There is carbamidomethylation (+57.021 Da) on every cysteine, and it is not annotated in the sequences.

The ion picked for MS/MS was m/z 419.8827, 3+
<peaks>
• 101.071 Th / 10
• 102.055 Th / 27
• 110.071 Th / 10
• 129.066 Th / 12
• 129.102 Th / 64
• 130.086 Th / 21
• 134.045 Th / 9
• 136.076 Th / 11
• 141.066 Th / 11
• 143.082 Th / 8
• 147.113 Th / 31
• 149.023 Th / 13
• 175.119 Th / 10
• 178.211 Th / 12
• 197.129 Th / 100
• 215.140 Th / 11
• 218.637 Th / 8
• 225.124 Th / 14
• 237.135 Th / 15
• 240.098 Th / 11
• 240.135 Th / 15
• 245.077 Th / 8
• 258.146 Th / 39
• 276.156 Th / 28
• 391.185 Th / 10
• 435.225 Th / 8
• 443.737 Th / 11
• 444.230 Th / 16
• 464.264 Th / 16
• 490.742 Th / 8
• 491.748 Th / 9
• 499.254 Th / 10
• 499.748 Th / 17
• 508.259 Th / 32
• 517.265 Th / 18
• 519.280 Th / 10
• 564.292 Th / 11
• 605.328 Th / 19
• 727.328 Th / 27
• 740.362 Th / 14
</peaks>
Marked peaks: a2 (197.129), y1-H2O (129.102), y2-H2O (258.146), y8-H2O++ (508.259), y1 (147.113), y2 (276.156), immonium E (102.055), y1-NH3 (130.086), y8++ (517.265), y7-NH3++ (444.230), b2 (225.124), y7-H2O++ (443.737), y3 (391.185), immonium Q (101.071), y4 (519.280), b8++ (491.748), internal DE (245.077)
Peptide matches:
  [-18.0106]-ELEQEKKDEK [99%]
Backbone bonds with an ion: 5 of 9 | Precursor neutral mass: 1256.626 Da

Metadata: The biological source of the sample is Borreliella burgdorferi. Conditions of this sample: run type: fraction series; strain: B31-5A4; extract: total proteome, high pH reversed-phase fractionation; fraction: fraction 4.